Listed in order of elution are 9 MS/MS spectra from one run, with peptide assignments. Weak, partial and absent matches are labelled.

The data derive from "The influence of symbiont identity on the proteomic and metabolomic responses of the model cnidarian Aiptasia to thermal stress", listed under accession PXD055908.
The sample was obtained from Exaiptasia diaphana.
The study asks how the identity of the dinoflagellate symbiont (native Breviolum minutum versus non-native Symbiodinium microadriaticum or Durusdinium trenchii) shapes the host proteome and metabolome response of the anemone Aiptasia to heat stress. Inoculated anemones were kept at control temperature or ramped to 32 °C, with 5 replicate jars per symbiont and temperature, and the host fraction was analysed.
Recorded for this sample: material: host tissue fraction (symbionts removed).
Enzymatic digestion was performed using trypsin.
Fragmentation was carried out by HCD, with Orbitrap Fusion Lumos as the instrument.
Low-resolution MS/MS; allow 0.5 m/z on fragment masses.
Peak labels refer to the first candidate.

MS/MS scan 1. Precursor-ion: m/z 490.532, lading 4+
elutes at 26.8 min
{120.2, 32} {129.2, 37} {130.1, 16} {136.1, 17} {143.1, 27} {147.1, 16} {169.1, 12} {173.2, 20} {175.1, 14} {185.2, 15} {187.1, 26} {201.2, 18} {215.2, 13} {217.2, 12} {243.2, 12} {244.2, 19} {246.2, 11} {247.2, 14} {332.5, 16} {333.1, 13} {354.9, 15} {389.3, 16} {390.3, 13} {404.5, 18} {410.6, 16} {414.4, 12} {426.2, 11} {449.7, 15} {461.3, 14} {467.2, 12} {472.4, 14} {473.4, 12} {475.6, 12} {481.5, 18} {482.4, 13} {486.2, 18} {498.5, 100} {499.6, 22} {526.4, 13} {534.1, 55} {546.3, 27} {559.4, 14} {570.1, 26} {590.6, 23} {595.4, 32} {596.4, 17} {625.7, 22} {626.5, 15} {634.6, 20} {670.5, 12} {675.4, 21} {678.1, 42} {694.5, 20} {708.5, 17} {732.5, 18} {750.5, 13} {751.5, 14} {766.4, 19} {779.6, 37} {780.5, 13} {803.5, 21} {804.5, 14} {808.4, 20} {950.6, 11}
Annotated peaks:
y1 175.1
b7^2 354.9
y7^2 414.4
y4-H2O or a4 467.2
y9^2 498.5
y10^2 534.1
y11^2 590.6
b18^3 595.4
b7 708.5
y15^2 732.5
b8 779.6
b8 13C 780.5
Potential peptides:
1. QLRPAAAAIAPAVNEGRPR as its M+1 isotope, very high, 98%

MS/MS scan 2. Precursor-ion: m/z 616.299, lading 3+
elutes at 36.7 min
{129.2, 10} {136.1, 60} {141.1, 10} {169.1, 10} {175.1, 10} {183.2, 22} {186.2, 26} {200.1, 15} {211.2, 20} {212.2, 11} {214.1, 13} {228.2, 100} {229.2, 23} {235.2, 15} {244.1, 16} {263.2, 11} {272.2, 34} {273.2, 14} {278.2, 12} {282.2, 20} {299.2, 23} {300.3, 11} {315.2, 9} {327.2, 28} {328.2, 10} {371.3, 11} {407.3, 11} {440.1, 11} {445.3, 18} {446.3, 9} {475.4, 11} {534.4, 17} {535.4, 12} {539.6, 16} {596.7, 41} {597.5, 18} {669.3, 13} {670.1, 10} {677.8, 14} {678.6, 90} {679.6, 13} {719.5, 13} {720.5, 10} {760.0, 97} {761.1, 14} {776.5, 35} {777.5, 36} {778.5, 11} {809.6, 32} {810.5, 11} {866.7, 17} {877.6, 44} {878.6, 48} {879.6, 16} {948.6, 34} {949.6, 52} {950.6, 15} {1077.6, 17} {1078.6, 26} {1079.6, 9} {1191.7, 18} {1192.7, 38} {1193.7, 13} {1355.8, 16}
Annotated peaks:
y1-H2O 129.2
imm Y 136.1
y3^2 186.2
b3-NH3 282.2
b3 299.2
y3 371.3
y4 534.4
y12^2 669.3
y8 948.6
Potential peptides:
1. IGQPNSAVMDLADYHSK as its M+1 isotope, high, 85%
2. something unlisted, very low, 15%

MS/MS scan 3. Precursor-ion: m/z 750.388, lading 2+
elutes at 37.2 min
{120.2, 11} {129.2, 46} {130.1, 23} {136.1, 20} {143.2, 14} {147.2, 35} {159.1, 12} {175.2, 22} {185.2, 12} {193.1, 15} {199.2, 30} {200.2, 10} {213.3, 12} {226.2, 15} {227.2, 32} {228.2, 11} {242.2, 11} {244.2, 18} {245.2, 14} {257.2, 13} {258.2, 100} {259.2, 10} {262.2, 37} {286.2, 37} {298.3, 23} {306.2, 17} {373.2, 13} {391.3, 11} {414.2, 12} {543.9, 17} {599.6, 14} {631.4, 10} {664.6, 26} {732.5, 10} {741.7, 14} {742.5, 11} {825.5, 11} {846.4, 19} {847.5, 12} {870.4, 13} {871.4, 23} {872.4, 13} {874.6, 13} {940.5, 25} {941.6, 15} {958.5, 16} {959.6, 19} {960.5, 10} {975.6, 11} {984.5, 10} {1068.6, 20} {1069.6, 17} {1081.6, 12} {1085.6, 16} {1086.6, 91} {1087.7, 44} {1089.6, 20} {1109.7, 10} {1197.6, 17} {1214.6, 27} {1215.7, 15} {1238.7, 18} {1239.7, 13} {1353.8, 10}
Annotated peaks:
y1-H2O 129.2
y1 147.2
y2-H2O 244.2
a2 258.2
y2 262.2
b2 286.2
y3-H2O 373.2
y3 391.3
b3 414.2
y9^2 543.9
y11^2 664.6
precursor-H2O^2 741.7
y7 874.6
y9-H2O 1068.6
a9 1081.6
y9 1086.6
y9 13C 1087.7
b9 1109.7
y10-NH3 1197.6
y10 1214.6
y10 13C 1215.7
b10 1238.7
b10 13C 1239.7
b11 1353.8
Potential peptides:
1. (+57.02)-DLQPDRLTLEDK, moderate, 80%
2. D(+57.02)LQPDRLTLEDK, very low, 5%
Too few site-determining ions to place the modification firmly.

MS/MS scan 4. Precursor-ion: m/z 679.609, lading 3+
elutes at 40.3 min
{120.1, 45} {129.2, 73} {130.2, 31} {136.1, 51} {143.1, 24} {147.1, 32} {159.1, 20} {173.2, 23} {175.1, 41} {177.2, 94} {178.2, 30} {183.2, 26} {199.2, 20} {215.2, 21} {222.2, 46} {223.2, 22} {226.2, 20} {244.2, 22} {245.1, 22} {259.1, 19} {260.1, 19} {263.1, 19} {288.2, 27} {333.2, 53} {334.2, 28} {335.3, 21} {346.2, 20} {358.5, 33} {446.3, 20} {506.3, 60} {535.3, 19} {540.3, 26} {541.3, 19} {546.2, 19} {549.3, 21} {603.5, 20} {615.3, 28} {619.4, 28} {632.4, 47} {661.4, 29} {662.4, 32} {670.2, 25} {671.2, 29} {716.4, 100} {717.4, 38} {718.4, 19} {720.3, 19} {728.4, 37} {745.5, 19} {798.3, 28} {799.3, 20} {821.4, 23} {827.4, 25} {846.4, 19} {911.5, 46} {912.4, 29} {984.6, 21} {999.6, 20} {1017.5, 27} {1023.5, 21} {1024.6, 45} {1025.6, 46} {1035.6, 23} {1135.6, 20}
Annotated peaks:
imm F 120.1
imm Y 136.1
a2 147.1
y1 or b2 175.1
y3 346.2
y4 506.3
y5 619.4
b6 670.2
y6 716.4
y6 13C 717.4
y7-H2O 827.4
y9 1017.5
Potential peptides:
1. SSYDGC(+57.02)FTTGDEPIC(+57.02)GNR as its M+1 isotope, high, 90%

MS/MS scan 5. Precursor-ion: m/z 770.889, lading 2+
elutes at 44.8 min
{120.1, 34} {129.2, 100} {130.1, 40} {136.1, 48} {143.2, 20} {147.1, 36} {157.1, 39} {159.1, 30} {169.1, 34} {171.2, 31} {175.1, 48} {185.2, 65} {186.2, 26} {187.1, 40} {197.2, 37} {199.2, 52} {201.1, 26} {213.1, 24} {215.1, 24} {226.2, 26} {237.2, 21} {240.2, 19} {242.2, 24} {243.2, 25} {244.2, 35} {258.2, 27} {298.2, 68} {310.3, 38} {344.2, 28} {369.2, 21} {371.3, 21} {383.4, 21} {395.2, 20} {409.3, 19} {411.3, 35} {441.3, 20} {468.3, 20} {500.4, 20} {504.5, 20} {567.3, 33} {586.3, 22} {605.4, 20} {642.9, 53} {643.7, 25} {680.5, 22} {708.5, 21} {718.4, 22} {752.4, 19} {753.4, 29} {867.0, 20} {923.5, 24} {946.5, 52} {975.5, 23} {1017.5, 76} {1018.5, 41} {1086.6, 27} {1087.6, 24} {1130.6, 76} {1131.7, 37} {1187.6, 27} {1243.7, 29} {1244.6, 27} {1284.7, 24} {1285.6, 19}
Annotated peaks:
y1-H2O 129.2
imm Y 136.1
y1 147.1
a2 157.1
b2 185.2
y2 310.3
y5 567.3
y11^2 642.9
y6 680.5
y8 923.5
y9 1086.6
y9 13C 1087.6
y10 1187.6
y11 1284.7
y11 13C 1285.6
Potential peptides:
1. ALAPTYDQLGEAYK as its M+1 isotope, very high, 99%

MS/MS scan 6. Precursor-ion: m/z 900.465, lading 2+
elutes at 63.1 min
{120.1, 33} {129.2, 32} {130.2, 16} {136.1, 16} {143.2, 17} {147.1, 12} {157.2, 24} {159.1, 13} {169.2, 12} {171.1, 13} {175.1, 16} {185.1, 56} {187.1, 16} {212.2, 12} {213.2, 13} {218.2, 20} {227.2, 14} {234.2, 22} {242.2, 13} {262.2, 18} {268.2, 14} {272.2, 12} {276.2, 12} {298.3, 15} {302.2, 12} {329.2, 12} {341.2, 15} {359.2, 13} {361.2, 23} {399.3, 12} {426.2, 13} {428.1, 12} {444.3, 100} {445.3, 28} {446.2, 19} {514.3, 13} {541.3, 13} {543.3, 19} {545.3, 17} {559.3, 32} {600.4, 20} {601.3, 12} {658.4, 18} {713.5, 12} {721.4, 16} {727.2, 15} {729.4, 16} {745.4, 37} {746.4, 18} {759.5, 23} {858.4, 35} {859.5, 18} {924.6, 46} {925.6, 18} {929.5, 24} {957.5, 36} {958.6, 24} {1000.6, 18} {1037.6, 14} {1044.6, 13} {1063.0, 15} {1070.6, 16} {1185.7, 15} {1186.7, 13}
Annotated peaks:
y1-H2O 129.2
y1 147.1
a2 157.2
imm W 159.1
b2 185.1
y2 218.2
y3-H2O 329.2
b4 341.2
y4-H2O 426.2
b5 428.1
y4 444.3
y4 13C 445.3
y5-H2O 541.3
b6 543.3
y5 559.3
b8 729.4
y6 745.4
y6 13C 746.4
y7 858.4
y7 13C 859.5
y8 957.5
y8 13C 958.6
y9 1070.6
y10 1185.7
y10 13C 1186.7
Potential peptides:
1. IAVGSDADIVIWDPEAK as its M+1 isotope, very high, 99%

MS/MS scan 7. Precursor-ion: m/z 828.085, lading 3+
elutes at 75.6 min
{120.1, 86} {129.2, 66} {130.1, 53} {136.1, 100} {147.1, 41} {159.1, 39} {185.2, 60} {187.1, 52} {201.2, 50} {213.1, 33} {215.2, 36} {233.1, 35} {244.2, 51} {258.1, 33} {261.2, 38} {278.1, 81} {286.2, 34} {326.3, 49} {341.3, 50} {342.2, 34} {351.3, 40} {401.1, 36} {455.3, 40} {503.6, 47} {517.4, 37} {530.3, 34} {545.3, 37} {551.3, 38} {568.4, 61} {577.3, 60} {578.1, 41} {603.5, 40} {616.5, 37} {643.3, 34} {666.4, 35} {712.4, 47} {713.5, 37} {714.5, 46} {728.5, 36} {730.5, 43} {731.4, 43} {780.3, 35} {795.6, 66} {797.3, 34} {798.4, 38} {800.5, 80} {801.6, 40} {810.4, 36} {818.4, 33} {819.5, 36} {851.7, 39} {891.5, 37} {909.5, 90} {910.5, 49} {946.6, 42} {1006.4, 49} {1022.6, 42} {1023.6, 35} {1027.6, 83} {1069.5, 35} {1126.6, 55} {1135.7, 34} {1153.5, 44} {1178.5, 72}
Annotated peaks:
imm F 120.1
imm Y 136.1
y1 147.1
b2 278.1
y4 551.3
b13^2 730.5
y14^2 795.6
y8 909.5
y8 13C 910.5
y9 1022.6
y10 1135.7
Potential peptides:
1. YNLSLGDEPLDEIISEAAEFKK as its M+1 isotope, high, 90%

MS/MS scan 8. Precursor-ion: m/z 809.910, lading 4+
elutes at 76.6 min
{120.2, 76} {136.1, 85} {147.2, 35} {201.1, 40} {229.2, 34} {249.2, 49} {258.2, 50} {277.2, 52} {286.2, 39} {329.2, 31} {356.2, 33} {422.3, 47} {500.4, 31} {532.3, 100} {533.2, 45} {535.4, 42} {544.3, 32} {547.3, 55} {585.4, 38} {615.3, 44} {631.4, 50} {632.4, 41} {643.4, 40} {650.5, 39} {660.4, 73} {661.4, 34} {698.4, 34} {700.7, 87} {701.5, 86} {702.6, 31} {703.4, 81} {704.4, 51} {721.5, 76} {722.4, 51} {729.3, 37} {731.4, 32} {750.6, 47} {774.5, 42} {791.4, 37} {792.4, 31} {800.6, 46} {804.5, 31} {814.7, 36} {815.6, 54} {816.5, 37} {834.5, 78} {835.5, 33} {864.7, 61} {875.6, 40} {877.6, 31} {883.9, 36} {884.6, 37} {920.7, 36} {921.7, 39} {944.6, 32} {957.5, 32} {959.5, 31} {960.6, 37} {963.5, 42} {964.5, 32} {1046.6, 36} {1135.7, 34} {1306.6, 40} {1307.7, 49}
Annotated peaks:
imm F 120.2
imm Y 136.1
y6 703.4
b7 774.5
y15^2 864.7
y8 944.6
Potential peptides:
1. SNFNLVVNDVEYLVEVPEETKIPTENSR as its M+2 isotope, moderate, 80%
2. PFC(+57.02)GVKFQPNEELC(+57.02)EQVSTGLGVLRPFK, very low, 5%
3. something unlisted, very low, 15%
The evidence is split between these peptides.

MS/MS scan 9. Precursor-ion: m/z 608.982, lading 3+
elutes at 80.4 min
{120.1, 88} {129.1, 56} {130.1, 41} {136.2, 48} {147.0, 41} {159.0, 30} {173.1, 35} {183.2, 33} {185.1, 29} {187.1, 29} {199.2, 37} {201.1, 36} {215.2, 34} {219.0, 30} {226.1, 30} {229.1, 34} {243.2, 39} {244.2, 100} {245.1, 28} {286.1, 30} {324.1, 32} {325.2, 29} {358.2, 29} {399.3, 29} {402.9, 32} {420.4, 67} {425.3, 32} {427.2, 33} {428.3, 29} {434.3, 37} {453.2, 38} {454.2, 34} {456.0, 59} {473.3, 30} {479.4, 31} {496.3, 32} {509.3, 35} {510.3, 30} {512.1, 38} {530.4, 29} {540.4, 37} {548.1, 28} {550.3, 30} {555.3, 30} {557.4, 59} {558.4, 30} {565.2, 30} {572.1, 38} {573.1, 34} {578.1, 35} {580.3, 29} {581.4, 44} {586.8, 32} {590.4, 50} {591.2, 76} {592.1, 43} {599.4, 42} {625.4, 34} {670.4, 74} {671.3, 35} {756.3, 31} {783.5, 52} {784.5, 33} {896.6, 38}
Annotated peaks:
y1-H2O 129.1
imm Y 136.2
y1 147.0
y2-H2O 226.1
y2 244.2
a3 324.1
y4 428.3
y5 557.4
y6 670.4
y6 13C 671.3
b7 756.3
y7 783.5
y7 13C 784.5
y8 896.6
Potential peptides:
1. MYGDAAM(+15.99)TALILEALPK as its M+1 isotope, low, 55%
2. M(+15.99)YGDAAMTALILEALPK as its M+1 isotope, low, 40%
Too few site-determining ions to place the modification firmly.